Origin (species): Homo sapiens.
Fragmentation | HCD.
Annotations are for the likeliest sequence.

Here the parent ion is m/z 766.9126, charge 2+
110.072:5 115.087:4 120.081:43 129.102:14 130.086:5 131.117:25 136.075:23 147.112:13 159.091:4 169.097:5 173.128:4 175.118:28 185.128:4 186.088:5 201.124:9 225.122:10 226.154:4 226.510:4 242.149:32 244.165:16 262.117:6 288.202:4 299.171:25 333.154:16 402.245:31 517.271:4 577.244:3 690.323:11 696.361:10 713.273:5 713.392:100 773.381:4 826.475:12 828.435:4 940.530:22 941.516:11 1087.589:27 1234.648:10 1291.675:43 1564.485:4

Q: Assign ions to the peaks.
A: imm F at 120.081, y1 at 175.118, int QG at 186.088, b2-NH3 at 225.122, b2 at 242.149, int FN at 262.117, y2 at 288.202, b3 at 299.171, int QGF at 333.154, y3 at 402.245, y4 at 517.271, b6-NH3 at 690.323, y6-NH3 at 696.361, y6 at 713.392, y7 at 826.475, y9 at 1087.589, y10 at 1234.648, y11 at 1291.675

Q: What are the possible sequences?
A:
- IQGFFNIPVDNLR	almost certain, 99%

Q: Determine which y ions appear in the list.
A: y1, y2, y3, y4, y6, y7, y9, y10 and y11.

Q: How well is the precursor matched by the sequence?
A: theoretical_mz=766.9146; error=-2.7 ppm.